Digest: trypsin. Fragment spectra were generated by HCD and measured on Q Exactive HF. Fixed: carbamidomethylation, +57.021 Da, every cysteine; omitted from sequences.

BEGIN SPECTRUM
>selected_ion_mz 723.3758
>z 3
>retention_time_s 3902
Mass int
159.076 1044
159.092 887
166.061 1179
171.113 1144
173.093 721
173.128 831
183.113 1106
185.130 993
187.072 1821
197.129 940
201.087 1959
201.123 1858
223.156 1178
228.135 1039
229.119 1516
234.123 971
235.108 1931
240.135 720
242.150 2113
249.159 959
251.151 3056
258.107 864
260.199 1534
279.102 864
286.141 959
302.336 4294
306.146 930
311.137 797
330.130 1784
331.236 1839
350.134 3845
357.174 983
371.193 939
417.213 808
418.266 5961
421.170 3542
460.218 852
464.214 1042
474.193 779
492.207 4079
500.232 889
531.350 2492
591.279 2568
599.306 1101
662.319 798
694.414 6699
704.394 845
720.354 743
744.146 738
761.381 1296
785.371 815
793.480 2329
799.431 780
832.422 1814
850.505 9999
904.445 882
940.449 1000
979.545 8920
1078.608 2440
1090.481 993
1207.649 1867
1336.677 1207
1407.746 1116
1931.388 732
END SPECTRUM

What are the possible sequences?
ADYAAVGLAEEVEGVYLSAIK
Estimated confidence: almost certain

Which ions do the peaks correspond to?
260.199 is y2 | 331.236 is y3 | 418.266 is y4 | 531.350 is y5 | 694.414 is y6 | 793.480 is y7 | 850.505 is y8 | 979.545 is y9 | 1078.608 is y10 | 1207.649 is y11 | 1336.677 is y12 | 1407.746 is y13 | 187.072 is b2 | 350.134 is b3 | 421.170 is b4 | 492.207 is b5 | 591.279 is b6 | 761.381 is b8 | 832.422 is b9 | 201.123 is y4-17(2+) | 474.193 is b5-18 | 159.076 is a2 | 464.214 is a5 | 171.113 is int AV | 173.093 is int AE-28 | 185.130 is int LA | 201.087 is int AE | 228.135 is int AVG | 229.119 is int EV | 235.108 is int YA | 242.150 is int AAV | 286.141 is int VEG | 306.146 is int YAA | 330.130 is int AEE | 371.193 is int GLAE

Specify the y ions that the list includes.
y2, y3, y4, y5, y6, y7, y8, y9, y10, y11, y12 and y13.

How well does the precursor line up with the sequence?
That is an error of +0.3 ppm, since the calculated m/z is 723.3756.